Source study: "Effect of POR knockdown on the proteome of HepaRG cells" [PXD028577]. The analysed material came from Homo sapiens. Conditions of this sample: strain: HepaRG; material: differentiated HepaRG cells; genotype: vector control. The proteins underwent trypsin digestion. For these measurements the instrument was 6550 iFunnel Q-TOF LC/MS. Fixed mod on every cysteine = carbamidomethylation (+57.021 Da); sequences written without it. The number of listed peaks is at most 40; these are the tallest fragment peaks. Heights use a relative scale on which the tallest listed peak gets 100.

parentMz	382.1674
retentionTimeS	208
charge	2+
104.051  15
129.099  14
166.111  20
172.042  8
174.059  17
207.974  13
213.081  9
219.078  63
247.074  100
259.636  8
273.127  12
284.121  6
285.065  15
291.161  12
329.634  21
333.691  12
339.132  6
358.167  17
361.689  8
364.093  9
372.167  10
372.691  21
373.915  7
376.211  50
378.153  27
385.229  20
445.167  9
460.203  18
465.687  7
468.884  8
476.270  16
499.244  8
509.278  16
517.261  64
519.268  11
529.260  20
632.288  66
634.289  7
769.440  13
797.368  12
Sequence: MDPEGSK
P(correct): 0.85
Other candidates: another sequence or form (confidence 0.15)
Modifications: none; Chemical formula: C30H50N8O13S; Precursor mass error: -2.0 ppm; Share of listed intensity explained: 41%; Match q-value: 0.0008; Protein match: Glyoxalase domain-containing protein 4 (GLOD4, Q9HC38); Organism: Homo sapiens; Observed mass: 762.320 Da
Fragment matches:
b2 247.074
y6 632.288
y5 517.261
a2 219.078
Imm-M 104.051
y3 291.161
y5-H2O 499.244